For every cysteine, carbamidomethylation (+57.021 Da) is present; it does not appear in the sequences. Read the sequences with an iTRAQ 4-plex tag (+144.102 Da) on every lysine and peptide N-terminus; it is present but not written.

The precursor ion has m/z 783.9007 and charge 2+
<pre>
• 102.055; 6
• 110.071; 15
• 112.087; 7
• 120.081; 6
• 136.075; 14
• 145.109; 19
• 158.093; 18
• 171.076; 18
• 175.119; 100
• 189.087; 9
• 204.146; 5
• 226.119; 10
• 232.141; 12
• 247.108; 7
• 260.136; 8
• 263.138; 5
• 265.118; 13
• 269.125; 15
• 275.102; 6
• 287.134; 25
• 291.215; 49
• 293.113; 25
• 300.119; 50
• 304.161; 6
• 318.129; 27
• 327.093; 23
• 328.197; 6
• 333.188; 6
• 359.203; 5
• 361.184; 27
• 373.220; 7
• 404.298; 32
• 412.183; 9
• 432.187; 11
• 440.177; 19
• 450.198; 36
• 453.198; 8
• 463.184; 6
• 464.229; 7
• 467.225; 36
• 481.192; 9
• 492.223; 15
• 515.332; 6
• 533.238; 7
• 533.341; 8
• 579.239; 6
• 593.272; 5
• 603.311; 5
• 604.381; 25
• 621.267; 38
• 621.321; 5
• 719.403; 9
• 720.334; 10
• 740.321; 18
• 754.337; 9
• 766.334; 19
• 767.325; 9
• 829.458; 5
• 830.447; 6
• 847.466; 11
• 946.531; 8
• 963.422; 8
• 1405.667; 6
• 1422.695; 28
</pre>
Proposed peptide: SEMEVQDAELK
Confidence: very strong
Mods: only the fixed ones
Chemical formula: C60[13C]6H111N15[15N]2O24S
Calculated mass: 1565.7851 Da
Precursor error: +1.1 ppm
Explained intensity: 32%
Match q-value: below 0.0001
Source protein: Proliferation-associated protein 2G4 (Pa2g4, P50580)
Protein positions: 345-355
Organism: Mus musculus
Precursor neutral mass: 1565.787 Da
Stretches of unproven order: none
Annotated peaks:
| m/z | ion |
|---|---|
| 291.215 | y(1) |
| 404.298 | y(2) |
| 533.341 | y(3) |
| 604.381 | y(4) |
| 719.403 | y(5) |
| 847.466 | y(6) |
| 946.531 | y(7) |
| 232.141 | b(1) |
| 361.184 | b(2) |
| 492.223 | b(3) |
| 621.267 | b(4) |
| 720.334 | b(5) |
| 963.422 | b(7) |
| 515.332 | y(3)-H2O |
| 829.458 | y(6)-H2O |
| 204.146 | a(1) |
| 333.188 | a(2) |
| 464.229 | a(3) |
| 593.272 | a(4) |
| 102.055 | immonium E |
| 145.109 | intact tag |

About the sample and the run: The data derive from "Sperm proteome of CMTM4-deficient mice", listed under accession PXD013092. The sample is from Mus musculus. The protease used was trypsin. MS/MS acquired on Q Exactive.